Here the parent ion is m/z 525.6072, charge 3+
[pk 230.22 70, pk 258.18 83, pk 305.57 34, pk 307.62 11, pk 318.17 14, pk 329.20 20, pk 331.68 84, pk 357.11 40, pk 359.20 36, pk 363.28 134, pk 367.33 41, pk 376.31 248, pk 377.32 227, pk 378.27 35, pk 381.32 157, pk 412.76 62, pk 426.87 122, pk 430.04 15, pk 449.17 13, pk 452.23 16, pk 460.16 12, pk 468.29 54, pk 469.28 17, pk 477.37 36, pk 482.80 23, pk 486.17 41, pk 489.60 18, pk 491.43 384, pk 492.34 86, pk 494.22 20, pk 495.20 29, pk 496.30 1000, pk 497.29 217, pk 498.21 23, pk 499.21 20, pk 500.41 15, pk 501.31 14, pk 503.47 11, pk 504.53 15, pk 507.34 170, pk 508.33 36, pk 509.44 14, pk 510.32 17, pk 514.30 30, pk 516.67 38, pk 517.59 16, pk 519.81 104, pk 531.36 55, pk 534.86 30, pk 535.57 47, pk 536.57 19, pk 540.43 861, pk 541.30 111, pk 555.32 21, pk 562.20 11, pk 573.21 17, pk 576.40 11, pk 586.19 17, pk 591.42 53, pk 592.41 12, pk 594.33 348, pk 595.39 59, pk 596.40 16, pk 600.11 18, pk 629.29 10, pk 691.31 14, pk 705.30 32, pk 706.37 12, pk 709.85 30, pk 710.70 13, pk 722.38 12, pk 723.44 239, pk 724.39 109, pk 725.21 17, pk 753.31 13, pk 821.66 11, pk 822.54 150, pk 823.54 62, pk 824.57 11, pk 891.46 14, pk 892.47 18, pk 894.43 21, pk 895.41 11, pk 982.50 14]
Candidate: (+229.16)-EHPC(+57.02)VESMK(+229.16), near certain
Modifications: a TMT 6/10/11-plex tag on the N-terminus, carbamidomethylation on C4 and a TMT 6/10/11-plex tag on K9
Formula: C61[13C]8H113N15[15N]2O20S2
Calculated monoisotopic mass: 1573.7998 Da
Precursor mass error: -0.0 ppm
Explained intensity: 66%
Cleavages seen: 7 of 8
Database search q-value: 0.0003
Species: Homo sapiens
Order not shown by the fragments: P3-C4
Fragment annotation: 359.20: b1; 376.31: y1; 426.87: b5^2+; 468.29: a2; 491.43: b6^2+; 496.30: b2; 497.29: b2 iso1; 507.34: y2; 508.33: y2 iso1; 519.81: parent-H2O^3+; 534.86: b7^2+; 540.43: y7^2+; 594.33: y3; 595.39: y3 iso1; 723.44: y4; 724.39: y4 iso1; 822.54: y5; 823.54: y5 iso1

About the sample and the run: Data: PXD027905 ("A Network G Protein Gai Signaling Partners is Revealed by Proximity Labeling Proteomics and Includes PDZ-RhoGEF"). Sample: Homo sapiens. Enzyme: trypsin. Spectra were recorded on Orbitrap Fusion using CID fragmentation. The fragment scans are low resolution (about ±0.5 m/z).